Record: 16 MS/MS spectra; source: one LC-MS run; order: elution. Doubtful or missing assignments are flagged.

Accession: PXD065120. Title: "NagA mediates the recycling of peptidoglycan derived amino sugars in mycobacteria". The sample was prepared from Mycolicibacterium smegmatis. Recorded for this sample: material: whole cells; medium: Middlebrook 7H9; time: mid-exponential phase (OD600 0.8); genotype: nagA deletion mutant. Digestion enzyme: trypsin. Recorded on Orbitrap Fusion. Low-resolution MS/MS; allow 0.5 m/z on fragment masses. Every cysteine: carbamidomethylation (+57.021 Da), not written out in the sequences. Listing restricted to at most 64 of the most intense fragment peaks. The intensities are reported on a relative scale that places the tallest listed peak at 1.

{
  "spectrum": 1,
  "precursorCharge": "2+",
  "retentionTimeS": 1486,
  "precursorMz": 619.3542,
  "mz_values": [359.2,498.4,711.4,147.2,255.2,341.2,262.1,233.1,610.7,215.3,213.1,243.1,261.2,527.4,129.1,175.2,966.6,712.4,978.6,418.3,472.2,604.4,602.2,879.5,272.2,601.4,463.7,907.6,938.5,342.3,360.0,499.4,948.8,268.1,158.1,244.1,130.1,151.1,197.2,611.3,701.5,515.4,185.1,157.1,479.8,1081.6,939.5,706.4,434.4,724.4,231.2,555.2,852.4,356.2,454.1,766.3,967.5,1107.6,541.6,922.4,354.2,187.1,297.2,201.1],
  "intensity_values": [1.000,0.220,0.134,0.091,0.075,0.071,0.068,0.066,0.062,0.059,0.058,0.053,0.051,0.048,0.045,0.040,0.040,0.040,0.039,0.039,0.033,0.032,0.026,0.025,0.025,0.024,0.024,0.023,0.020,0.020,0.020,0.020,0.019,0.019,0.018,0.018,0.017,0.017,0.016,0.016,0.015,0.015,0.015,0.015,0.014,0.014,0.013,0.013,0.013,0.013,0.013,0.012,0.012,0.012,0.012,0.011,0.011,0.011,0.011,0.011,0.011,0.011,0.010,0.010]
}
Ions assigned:
y1 175.2
y2 272.2
y3 359.2
y7 711.4
y10 2+ 498.4
b2 243.1
b5 527.4
b9 879.5
b10 966.6
y2-NH3 255.2
y3-H2O 341.2
y9-NH3 907.6
y10-NH3 978.6
a2 215.3
a10 938.5
y3 iso1 360.0
y7 iso1 712.4
b10 iso1 967.5
Ranked matches: {"LEAGRPVGVSPR": 0.99}

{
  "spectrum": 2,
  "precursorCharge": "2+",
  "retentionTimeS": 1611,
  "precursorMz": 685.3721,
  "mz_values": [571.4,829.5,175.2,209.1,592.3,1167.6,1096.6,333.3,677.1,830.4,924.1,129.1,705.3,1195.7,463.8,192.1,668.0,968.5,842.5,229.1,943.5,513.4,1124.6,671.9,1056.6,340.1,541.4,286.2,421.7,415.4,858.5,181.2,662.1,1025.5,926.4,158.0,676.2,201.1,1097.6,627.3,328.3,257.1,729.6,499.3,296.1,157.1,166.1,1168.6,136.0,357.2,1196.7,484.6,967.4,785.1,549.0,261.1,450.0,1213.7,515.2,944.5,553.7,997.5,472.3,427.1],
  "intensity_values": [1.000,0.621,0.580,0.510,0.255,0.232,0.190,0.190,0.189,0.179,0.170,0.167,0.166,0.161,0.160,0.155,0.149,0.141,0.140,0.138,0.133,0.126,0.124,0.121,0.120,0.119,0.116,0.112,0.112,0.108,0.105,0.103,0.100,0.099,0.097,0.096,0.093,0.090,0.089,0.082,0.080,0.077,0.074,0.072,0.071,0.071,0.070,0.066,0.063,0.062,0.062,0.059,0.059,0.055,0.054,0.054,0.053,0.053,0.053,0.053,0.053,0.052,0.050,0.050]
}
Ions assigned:
y1 175.2
y5 515.2
y8 829.5
y8 2+ 415.4
y11 2+ 571.4
b2 229.1
b3 286.2
b5 541.4
b9 926.4
b9 2+ 463.8
b10 1025.5
b11 1096.6
b11 2+ 549.0
b12 1195.7
y1-H2O 157.1
y1-NH3 158.0
y3-NH3 328.3
y11-NH3 1124.6
a2 201.1
a4 357.2
a10 997.5
a12 1167.6
a5 or b10 2+ 513.4
p-H2O 2+ 676.2
y8 iso1 830.4
b11 iso1 1097.6
b12 iso1 1196.7
Ranked matches: {"VEGVRPGCAVAVR": 0.99}

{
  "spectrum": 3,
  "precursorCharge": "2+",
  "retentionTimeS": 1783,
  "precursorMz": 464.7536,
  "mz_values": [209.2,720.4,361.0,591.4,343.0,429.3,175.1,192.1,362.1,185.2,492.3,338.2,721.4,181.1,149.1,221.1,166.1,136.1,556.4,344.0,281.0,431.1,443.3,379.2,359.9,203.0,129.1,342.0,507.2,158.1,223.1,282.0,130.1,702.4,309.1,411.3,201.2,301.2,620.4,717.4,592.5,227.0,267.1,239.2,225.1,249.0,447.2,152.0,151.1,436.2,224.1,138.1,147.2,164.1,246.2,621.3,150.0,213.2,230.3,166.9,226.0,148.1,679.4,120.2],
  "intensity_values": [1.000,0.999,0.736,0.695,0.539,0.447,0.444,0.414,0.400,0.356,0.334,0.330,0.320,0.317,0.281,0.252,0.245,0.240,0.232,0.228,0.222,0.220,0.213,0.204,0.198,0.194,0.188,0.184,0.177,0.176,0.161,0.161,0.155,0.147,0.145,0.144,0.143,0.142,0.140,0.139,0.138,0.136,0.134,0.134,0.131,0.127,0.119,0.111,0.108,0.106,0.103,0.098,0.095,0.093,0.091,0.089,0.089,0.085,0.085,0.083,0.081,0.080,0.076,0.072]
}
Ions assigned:
y1 175.1
y3 379.2
y4 492.3
y5 591.4
y6 720.4
y6 2+ 361.0
y7 2+ 429.3
b2 209.2
b3 338.2
y1-NH3 158.1
y6-H2O 702.4
a2 181.1
imm. F 120.2
y5 iso1 592.5
y6 iso1 721.4
Ranked matches: {"AHEVLGFR": 0.99}

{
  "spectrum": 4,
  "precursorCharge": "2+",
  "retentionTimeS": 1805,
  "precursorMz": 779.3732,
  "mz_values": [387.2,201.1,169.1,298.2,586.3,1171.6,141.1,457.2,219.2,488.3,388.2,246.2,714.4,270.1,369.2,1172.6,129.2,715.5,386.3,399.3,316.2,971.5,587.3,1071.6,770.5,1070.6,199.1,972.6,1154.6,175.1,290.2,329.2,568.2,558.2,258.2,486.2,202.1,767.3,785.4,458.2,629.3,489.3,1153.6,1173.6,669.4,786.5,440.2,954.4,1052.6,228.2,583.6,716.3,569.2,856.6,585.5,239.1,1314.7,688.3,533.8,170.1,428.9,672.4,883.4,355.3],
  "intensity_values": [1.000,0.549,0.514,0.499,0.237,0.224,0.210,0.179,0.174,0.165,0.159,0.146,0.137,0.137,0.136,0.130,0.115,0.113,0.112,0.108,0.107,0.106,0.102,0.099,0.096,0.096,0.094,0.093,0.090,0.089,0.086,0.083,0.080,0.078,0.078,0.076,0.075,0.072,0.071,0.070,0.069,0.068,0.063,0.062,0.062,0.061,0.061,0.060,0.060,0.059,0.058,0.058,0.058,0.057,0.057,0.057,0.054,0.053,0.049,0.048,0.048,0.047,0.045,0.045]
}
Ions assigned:
y2 219.2
y3 290.2
y4 387.2
y5 488.3
y13 1172.6
b2 129.2
b3 258.2
b4 386.3
b5 457.2
b6 586.3
b8 714.4
b9 785.4
b10 856.6
b11 971.5
b12 1070.6
b13 1171.6
y2-H2O 201.1
b5-NH3 440.2
b6-H2O 568.2
b9-H2O 767.3
b12-H2O 1052.6
b13-H2O 1153.6
b4-NH3 or y4-H2O 369.2
b13-NH3 or y13-H2O 1154.6
p-H2O 2+ 770.5
y4 iso1 388.2
b5 iso1 458.2
y5 iso1 489.3
y13 iso1 1173.6
Ranked matches: {"GAEKAEGAAADVTPAEA": 0.99}

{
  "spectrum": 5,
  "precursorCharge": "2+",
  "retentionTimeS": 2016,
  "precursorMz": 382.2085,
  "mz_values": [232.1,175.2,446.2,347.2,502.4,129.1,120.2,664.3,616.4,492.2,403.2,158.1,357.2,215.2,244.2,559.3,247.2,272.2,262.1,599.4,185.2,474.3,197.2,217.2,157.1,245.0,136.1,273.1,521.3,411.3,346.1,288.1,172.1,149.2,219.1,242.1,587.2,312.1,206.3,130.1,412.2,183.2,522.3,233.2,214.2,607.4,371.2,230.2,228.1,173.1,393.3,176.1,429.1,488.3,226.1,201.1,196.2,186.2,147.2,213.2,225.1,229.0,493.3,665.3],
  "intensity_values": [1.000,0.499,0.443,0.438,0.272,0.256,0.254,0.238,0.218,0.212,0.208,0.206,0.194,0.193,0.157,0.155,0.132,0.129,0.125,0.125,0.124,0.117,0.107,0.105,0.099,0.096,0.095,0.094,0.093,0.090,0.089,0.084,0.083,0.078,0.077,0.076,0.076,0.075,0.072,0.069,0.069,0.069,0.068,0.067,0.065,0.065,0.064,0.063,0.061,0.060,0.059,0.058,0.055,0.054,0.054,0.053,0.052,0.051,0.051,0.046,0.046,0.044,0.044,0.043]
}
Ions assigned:
y1 175.2
y2 288.1
y4 492.2
y6 664.3
b2 157.1
b3 272.2
y1-NH3 158.1
a2 129.1
a3 244.2
imm. F 120.2
y4 iso1 493.3
y6 iso1 665.3
Ranked matches: {"VGDGFIR": 0.65}

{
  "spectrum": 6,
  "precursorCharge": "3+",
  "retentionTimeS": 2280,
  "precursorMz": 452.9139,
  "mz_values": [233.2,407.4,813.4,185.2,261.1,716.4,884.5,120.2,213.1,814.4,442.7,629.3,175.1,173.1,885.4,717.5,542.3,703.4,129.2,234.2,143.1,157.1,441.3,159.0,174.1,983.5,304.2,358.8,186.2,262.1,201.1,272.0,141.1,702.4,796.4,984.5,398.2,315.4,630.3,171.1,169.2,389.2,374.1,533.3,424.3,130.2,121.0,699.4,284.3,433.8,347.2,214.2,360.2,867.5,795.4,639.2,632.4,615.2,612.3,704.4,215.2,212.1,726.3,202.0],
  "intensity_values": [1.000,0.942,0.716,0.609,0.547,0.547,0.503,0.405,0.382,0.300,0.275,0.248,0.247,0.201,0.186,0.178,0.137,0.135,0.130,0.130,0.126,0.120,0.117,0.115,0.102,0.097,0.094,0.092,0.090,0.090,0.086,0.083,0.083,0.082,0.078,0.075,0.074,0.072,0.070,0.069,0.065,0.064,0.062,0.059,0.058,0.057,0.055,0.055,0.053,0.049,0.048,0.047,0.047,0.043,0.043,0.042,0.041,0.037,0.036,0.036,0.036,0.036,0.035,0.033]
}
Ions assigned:
y1 175.1
y2 304.2
y3 441.3
y4 542.3
y5 629.3
y5 2+ 315.4
y6 716.4
y6 2+ 358.8
y7 813.4
y7 2+ 407.4
y8 884.5
y8 2+ 442.7
y9 983.5
b2 261.1
b3 374.1
y1-H2O 157.1
y3-NH3 424.3
y5-NH3 612.3
y6-NH3 699.4
y7-H2O 795.4
y7-H2O 2+ 398.2
y8-H2O 2+ 433.8
a2 233.2
y7 3+ or y4 2+ 272.0
imm. F 120.2
y5 iso1 630.3
y6 iso1 717.5
y7 iso1 814.4
y8 iso1 885.4
y9 iso1 984.5
Ranked matches: {"IFLVAPSSTHER": 0.99}

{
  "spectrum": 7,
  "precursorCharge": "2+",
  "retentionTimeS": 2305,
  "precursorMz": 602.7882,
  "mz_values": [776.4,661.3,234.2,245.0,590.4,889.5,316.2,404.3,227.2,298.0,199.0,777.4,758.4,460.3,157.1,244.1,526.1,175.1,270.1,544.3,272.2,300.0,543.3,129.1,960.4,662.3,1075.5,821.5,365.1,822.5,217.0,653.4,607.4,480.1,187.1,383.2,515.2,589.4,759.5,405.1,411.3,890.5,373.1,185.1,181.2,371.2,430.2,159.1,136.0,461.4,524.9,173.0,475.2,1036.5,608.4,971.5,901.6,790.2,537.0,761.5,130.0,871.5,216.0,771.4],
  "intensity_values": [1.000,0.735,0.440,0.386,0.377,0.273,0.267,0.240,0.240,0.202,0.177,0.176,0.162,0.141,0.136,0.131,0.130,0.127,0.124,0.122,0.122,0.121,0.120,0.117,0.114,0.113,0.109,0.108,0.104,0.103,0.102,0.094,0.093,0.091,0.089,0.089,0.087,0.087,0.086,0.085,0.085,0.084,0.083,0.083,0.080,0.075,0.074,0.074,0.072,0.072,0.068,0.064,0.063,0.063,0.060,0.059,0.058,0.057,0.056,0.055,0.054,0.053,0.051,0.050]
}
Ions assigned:
y2 234.2
y4 404.3
y6 590.4
y7 661.3
y8 776.4
y9 889.5
y10 960.4
y11 1075.5
b2 245.0
b3 316.2
b5 544.3
b10 971.5
y1-H2O 129.1
y8-H2O 758.4
y9-H2O 871.5
b2-H2O 227.2
b3-H2O 298.0
b4-H2O 411.3
b5-H2O 526.1
a2 217.0
y4 iso1 405.1
y7 iso1 662.3
y8-H2O iso1 759.5
y8 iso1 777.4
y9 iso1 890.5
Ranked matches: {"EDALDAGEGLSK": 0.99}

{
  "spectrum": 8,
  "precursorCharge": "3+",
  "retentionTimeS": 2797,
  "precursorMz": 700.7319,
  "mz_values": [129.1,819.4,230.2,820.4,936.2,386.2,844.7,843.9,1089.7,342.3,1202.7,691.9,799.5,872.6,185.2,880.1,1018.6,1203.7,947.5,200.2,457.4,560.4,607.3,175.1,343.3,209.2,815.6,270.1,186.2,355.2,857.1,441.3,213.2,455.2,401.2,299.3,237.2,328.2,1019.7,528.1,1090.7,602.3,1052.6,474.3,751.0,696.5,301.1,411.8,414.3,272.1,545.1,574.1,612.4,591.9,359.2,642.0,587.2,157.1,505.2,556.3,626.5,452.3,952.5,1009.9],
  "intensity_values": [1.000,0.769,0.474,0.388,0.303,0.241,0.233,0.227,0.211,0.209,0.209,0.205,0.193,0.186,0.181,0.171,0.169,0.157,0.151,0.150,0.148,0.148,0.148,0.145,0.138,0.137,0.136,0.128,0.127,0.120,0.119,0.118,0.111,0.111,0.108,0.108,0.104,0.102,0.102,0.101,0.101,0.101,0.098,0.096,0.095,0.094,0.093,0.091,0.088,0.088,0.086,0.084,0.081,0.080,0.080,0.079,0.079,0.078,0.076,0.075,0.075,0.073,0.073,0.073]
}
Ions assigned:
y1 175.1
y5 607.3
y7 819.4
y8 947.5
y8 2+ 474.3
y9 1018.6
y10 1089.7
y11 1202.7
y14 2+ 751.0
y15 2+ 815.6
y16 2+ 843.9
y18 2+ 936.2
b2 230.2
b4 414.3
b8 799.5
y1-H2O 157.1
b2-NH3 213.2
y7 iso1 820.4
y9 iso1 1019.7
y10 iso1 1090.7
y11 iso1 1203.7
Ranked matches: {"TKLAGEQAVLAAKPDAYVVR": 0.99}

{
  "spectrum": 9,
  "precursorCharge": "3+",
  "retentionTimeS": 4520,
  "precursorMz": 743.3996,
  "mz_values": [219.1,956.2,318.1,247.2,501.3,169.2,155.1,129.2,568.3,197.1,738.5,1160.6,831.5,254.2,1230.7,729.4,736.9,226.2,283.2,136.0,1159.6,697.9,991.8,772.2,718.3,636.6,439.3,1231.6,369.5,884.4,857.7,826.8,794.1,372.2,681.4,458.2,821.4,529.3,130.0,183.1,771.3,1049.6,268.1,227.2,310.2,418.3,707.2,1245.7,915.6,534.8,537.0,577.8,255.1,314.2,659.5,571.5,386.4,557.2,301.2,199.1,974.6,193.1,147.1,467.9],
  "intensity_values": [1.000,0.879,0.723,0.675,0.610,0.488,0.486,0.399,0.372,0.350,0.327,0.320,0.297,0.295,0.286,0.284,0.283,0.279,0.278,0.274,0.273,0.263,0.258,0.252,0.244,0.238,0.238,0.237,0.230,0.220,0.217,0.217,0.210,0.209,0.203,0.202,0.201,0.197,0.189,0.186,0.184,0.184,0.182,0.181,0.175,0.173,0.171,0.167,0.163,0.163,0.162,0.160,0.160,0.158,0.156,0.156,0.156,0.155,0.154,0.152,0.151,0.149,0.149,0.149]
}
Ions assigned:
y1 147.1
y4 418.3
y6 659.5
y8 831.5
y11 1159.6
y12 1230.7
y14 2+ 736.9
y18 2+ 956.2
y19 2+ 991.8
b2 247.2
b3 318.1
y1-H2O 129.2
a2 219.1
y12 iso1 1231.6
Ranked matches: {"M[Oxidation]VAPVLEEIAAEKGDQLTVAK": 0.99}

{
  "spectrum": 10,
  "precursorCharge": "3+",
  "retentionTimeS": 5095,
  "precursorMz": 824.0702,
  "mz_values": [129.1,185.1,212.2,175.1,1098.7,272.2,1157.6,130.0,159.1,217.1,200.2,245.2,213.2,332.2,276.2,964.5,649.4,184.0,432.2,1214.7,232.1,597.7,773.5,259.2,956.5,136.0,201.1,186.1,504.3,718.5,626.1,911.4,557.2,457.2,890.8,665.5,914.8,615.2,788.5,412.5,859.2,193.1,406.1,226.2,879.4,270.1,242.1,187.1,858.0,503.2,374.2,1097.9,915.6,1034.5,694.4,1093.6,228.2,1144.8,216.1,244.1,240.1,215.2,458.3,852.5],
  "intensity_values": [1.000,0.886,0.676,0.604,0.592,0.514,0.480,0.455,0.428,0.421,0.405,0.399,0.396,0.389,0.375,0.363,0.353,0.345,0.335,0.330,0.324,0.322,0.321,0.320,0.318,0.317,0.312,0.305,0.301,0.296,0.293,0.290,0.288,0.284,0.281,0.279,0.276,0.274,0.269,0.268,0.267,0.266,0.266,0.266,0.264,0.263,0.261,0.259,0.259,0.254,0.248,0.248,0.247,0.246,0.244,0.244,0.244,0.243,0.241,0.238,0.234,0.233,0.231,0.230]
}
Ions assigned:
y3 332.2
y4 2+ 216.1
y8 890.8
y12 2+ 718.5
y19 2+ 1097.9
b2 276.2
y1-H2O 129.1
y2-H2O 200.2
y6 or b5 649.4
b15 2+ or y16 2+ 911.4
imm. W 159.1
Ranked matches: {"M[Oxidation]KPFEEISGDEWDKLFAVNAK": 0.90}

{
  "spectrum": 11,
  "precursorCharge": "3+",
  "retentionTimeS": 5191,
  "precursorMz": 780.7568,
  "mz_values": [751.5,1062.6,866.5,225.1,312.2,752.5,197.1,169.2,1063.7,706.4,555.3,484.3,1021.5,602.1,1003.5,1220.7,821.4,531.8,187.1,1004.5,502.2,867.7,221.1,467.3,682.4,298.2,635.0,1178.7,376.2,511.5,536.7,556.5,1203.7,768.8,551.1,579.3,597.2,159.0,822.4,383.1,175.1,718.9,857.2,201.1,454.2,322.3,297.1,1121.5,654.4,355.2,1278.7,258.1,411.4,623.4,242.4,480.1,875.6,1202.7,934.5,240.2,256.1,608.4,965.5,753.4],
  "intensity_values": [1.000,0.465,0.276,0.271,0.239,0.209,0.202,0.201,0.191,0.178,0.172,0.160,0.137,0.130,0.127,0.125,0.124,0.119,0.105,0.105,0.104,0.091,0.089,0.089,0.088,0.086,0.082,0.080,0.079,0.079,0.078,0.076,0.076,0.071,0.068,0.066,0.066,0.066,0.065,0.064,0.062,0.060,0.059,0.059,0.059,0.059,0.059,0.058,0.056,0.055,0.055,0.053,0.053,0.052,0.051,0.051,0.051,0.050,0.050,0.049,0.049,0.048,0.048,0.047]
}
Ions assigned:
y1 175.1
y4 484.3
y5 555.3
y6 654.4
y7 751.5
y7 2+ 376.2
y8 866.5
y9 965.5
y10 1062.6
y10 2+ 531.8
y12 1220.7
y17 2+ 867.7
b2 225.1
b3 322.3
b7 706.4
b8 821.4
b8 2+ 411.4
b9 934.5
b10 1021.5
b13 1278.7
y4-NH3 467.3
y12-H2O 1202.7
y12-NH3 1203.7
b10-H2O 1003.5
a2 197.1
a6 579.3
y7 iso1 752.5
b8 iso1 822.4
y10 iso1 1063.7
Ranked matches: {"SHPDGIVDLSVGTPVDPVAPVIR": 0.99}

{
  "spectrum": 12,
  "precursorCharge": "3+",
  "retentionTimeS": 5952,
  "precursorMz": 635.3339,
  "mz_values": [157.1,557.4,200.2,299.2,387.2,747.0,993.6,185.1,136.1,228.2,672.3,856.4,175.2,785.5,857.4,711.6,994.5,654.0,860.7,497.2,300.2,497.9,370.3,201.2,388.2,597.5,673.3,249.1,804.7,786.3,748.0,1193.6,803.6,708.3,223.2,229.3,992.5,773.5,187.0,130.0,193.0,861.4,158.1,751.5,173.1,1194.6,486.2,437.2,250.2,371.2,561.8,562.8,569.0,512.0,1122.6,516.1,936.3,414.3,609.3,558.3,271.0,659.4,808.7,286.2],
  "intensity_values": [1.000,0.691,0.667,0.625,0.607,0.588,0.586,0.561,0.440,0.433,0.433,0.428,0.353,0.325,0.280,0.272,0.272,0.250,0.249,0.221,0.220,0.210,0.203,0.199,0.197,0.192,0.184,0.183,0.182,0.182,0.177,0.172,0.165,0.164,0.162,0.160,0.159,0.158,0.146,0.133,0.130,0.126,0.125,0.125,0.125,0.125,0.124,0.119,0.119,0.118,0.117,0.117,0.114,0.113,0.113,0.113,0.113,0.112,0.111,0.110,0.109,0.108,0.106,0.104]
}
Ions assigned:
y1 175.2
y3 387.2
y4 486.2
y5 557.4
y6 672.3
y7 785.5
y8 856.4
y9 993.6
y9 2+ 497.2
y10 1122.6
y10 2+ 561.8
y11 1193.6
y11 2+ 597.5
y12 2+ 654.0
y14 2+ 747.0
y15 2+ 803.6
y16 2+ 860.7
b2 185.1
b3 299.2
y3-NH3 370.3
a2 or y1-H2O 157.1
y13 2+ or b7 711.6
y3 iso1 388.2
y5 iso1 558.3
y6 iso1 673.3
y7 iso1 786.3
y8 iso1 857.4
y9 iso1 994.5
y11 iso1 1194.6
Ranked matches: {"ALNIADLAEHAIDAVPDR": 0.99}

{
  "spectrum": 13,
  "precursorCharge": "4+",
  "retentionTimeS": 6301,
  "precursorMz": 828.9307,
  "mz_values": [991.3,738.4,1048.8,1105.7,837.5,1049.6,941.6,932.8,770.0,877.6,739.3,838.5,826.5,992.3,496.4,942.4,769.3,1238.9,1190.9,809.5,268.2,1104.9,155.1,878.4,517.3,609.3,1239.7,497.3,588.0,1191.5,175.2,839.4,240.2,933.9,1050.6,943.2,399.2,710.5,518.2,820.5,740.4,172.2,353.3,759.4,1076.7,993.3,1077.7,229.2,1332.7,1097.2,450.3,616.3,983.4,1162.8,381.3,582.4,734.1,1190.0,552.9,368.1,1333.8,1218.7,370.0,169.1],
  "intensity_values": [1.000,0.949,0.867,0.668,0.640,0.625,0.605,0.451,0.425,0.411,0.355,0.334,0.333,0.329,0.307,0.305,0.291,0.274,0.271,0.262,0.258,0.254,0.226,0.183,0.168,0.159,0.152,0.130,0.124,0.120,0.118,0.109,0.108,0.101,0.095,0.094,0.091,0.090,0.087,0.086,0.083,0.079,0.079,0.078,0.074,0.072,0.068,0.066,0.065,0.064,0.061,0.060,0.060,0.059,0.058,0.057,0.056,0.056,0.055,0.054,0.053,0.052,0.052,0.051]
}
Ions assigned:
y1 175.2
y3 517.3
y9 2+ 588.0
y14 2+ 877.6
y15 2+ 941.6
y16 2+ 991.3
y17 2+ 1048.8
y18 2+ 1104.9
y20 2+ 1190.0
y21 2+ 1238.9
y21 3+ 826.5
b3 399.2
b4 496.4
b6 738.4
b6 2+ 370.0
b7 837.5
b10 2+ 552.9
y6-NH3 759.4
b3-H2O 381.3
b7-NH3 820.5
a6 710.5
a7 809.5
a10 1076.7
b5 or b11 2+ 609.3
y12 2+ or y19-NH3 3+ 769.3
b4 iso1 497.3
b6 iso1 739.3
b7 iso1 838.5
Ranked matches: {"LREPLEVPGLLDVQTDSFEWLVGSDRWR": 0.99}

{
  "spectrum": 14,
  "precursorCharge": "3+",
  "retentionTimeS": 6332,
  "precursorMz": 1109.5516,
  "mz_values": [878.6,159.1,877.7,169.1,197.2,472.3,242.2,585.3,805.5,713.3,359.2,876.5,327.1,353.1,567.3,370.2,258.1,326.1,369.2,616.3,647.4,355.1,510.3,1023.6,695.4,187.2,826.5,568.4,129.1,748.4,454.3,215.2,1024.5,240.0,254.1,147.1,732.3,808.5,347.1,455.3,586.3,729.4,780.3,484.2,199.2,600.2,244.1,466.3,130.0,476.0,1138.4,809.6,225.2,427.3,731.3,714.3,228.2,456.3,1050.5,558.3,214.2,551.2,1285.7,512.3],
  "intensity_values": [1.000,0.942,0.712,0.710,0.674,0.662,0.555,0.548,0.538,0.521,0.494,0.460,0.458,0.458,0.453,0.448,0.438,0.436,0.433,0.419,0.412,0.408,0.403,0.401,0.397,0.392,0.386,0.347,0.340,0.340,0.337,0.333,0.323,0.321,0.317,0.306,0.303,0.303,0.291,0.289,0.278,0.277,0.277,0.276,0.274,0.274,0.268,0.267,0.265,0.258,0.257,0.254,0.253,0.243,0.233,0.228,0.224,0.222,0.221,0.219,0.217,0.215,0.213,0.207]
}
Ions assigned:
y1 147.1
y3 347.1
y4 510.3
y5 647.4
y6 748.4
y7 805.5
y8 876.5
y9 1023.6
y9 2+ 512.3
y11 1285.7
y19 2+ 1050.5
b2 215.2
b4 472.3
b5 585.3
b6 713.3
b7 826.5
y1-H2O 129.1
y2-H2O 228.2
y6-NH3 731.3
b2-H2O 197.2
b4-H2O 454.3
b5-H2O 567.3
b6-H2O 695.4
b7-H2O 808.5
a2 187.2
imm. W 159.1
b5 iso1 586.3
b6 iso1 714.3
y9 iso1 1024.5
Ranked matches: {"LTEQLQILTGMWGTPVGDTFDFAGTHYTVK": 0.99}

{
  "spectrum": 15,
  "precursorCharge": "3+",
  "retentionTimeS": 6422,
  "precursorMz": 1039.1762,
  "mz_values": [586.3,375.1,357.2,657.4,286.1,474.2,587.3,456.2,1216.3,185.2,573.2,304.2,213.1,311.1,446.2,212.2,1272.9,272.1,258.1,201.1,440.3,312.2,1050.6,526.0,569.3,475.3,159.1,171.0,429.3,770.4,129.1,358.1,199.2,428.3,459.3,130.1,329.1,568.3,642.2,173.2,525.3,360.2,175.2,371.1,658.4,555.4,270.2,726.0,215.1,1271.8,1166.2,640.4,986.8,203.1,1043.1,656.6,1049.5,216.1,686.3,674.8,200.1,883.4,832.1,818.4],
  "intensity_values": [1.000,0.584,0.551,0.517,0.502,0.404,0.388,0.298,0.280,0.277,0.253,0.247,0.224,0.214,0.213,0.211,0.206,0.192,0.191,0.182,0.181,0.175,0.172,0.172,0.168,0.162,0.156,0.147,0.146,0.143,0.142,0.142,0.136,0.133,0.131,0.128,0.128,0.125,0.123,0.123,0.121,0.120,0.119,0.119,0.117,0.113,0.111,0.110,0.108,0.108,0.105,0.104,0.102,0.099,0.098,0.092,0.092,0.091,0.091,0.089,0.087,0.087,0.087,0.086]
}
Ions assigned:
y5 586.3
y6 657.4
y6 2+ 329.1
y7 770.4
y8 883.4
y17 2+ 986.8
y18 2+ 1043.1
y20 2+ 1166.2
b2 203.1
b3 304.2
b5 474.2
b6 573.2
b7 686.3
y2-H2O 258.1
y5-H2O 568.3
y5-NH3 569.3
b3-H2O 286.1
b5-H2O 456.2
a5 446.2
y3-H2O or b4-H2O 357.2
b4 or y3 375.1
b5 iso1 475.3
y5 iso1 587.3
y6 iso1 658.4
Ranked matches: {"SDTAVVIVDMLNTYEHEDAELLAPNVEK": 0.80, "SDTAVVIVDMLNTYEHEDAELLAPVNEK": 0.05}

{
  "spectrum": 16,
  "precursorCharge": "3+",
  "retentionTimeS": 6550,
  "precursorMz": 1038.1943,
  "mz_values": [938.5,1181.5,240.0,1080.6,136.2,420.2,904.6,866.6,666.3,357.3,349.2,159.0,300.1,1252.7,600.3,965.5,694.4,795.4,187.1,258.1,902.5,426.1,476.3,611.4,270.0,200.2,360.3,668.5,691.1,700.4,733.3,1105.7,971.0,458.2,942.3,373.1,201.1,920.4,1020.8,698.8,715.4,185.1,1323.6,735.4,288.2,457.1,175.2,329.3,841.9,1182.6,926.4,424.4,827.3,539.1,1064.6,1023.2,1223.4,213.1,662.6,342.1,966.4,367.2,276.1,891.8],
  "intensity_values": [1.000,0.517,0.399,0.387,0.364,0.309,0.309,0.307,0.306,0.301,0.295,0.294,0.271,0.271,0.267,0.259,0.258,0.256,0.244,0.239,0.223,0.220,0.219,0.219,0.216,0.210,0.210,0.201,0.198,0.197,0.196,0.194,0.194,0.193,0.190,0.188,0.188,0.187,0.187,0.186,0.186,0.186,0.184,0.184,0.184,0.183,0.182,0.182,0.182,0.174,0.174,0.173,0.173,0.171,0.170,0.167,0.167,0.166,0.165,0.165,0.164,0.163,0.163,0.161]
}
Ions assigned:
y1 175.2
y3 349.2
y4 420.2
y6 666.3
y7 795.4
y8 866.6
y9 965.5
y10 1080.6
y11 1181.5
y12 1252.7
y13 1323.6
b2 187.1
b3 258.1
b4 357.3
b9 920.4
b9-H2O 902.5
a5 476.3
y9 iso1 966.4
y11 iso1 1182.6
Ranked matches: {"VSAVFADTEPTVVLTTSAAATDVAEFVASSR": 0.99}